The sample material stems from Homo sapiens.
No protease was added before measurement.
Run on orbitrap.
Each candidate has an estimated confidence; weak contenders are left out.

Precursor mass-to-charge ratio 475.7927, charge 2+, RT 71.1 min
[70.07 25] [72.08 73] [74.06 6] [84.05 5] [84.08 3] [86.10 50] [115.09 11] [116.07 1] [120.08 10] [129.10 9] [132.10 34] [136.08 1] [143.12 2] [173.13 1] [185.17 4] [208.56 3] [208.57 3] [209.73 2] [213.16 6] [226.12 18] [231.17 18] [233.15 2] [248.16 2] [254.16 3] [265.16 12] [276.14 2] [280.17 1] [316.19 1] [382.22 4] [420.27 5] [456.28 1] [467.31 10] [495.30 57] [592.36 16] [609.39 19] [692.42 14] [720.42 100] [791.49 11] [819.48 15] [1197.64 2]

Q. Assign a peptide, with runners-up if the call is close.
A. RPQLPQVL
Confidence in the match: 99%

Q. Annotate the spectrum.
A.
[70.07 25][immonium P] [72.08 73][immonium V] [74.06 6][?] [84.05 5][immonium Q-NH3] [84.08 3][?] [86.10 50][immonium L/I] [115.09 11][?] [116.07 1][?] [120.08 10][?] [129.10 9][?] [132.10 34][y1] [136.08 1][?] [143.12 2][?] [173.13 1][?] [185.17 4][?] [208.56 3][?] [208.57 3][?] [209.73 2][?] [213.16 6][y2-H2O] [226.12 18][int PQ] [231.17 18][y2] [233.15 2][?] [248.16 2][b4^2] [254.16 3][b2] [265.16 12][?] [276.14 2][?] [280.17 1][?] [316.19 1][?] [382.22 4][b3] [420.27 5][?] [456.28 1][y4] [467.31 10][a4] [495.30 57][b4] [592.36 16][?] [609.39 19][?] [692.42 14][a6] [720.42 100][b6] [791.49 11][a7] [819.48 15][b7] [1197.64 2][?]

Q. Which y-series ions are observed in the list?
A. y1, y2 and y4.

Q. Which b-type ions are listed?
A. b2, b3, b4, b6 and b7.

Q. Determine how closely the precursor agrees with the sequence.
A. The calculated m/z is 475.7927, so the error is -0.1 ppm.